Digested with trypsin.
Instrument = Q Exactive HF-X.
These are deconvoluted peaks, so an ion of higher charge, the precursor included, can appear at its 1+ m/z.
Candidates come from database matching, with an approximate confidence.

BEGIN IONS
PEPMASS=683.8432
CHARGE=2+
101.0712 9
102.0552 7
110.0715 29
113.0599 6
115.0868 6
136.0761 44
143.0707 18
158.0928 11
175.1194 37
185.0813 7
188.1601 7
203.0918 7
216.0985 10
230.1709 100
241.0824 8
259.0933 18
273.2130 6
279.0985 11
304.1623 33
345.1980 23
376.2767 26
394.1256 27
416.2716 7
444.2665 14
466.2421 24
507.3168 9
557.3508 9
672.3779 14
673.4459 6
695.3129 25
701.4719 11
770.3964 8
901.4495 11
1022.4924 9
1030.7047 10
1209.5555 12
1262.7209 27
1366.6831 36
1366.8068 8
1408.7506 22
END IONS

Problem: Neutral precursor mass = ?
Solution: A neutral mass of 1365.672 Da follows from (m/z − 1.00728) × 2.

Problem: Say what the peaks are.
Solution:
* 230.17 = intact tag
* 136.08 = imm. Y
* 175.12 = y(1)
* 1366.68 = prec
* 695.31 = y(6)
* 466.24 = y(3)
* 345.20 = b(1)
* 672.38 = b(4)
* 444.27 = b(2)
* 901.45 = b(7)
* 158.09 = y(1)-NH3
* 101.07 = imm. Q
* 1022.49 = y(9)
* 557.35 = b(3)
* 416.27 = a(2)

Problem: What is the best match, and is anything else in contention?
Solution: (tmt)-DVIDGGDQYR (0.99)